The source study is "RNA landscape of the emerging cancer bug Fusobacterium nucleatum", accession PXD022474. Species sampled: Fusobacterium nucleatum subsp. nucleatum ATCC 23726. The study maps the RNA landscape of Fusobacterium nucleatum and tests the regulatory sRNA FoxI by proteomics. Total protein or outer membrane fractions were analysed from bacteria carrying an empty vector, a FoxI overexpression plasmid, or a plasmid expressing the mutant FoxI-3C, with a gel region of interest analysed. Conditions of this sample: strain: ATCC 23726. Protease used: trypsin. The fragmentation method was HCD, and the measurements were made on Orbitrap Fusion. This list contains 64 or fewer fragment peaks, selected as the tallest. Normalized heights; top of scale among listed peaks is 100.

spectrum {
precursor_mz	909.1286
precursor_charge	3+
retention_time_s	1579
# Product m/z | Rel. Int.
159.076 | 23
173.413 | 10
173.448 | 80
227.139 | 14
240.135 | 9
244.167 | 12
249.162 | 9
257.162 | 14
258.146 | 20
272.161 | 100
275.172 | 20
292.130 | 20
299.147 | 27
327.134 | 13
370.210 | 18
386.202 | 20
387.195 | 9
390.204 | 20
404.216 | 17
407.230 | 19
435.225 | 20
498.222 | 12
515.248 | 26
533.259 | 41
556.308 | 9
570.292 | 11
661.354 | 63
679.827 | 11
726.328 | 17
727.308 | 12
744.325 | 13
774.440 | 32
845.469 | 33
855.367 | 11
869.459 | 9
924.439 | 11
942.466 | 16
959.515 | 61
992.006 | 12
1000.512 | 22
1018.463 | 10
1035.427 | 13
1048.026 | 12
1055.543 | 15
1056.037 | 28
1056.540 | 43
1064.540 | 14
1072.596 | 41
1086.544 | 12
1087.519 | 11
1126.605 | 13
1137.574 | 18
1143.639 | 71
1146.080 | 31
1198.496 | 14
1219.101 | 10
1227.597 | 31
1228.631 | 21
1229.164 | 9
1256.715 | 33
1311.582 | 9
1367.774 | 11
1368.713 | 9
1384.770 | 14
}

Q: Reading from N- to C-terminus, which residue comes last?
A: Lysine, K.

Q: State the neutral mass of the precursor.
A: Neutral mass: 2724.364 Da; formula: (m/z − 1.00728) × 3.

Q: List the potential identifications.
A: TGIYYQNEEDKQIALNAIKEEQK - near certain

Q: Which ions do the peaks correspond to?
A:
mz,ion
275.172,y2 +QK
404.216,y3 +E
533.259,y4 +E
661.354,y5 +K
774.440,y6 +I
845.469,y7 +A
959.515,y8 +N
1072.596,y9 +L
1143.639,y10 +A
1256.715,y11 +I
1384.770,y12 +Q
1000.512,y17++
1064.540,y18++ +Q
1146.080,y19++ +Y
1227.597,y20++ +Y
159.076,b2 +TG
272.161,b3 +I
435.225,b4 +Y
257.162,y2-H2O
258.146,y2-NH3
386.202,y3-H2O
387.195,y3-NH3
515.248,y4-H2O
1126.605,y10-NH3
1367.774,y12-NH3
992.006,y17-NH3++
1055.543,y18-H2O++
1056.037,y18-NH3++
1137.574,y19-NH3++
1219.101,y20-NH3++
726.328,b12-H2O++
244.167,a3
407.230,a4
292.130,int. YQ
327.134,int. YY
370.210,int. ALNA
1056.540,y18-NH3++ iso1

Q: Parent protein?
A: Multifunctional fusion protein (msrB, D5RDT2), residues 276 to 298.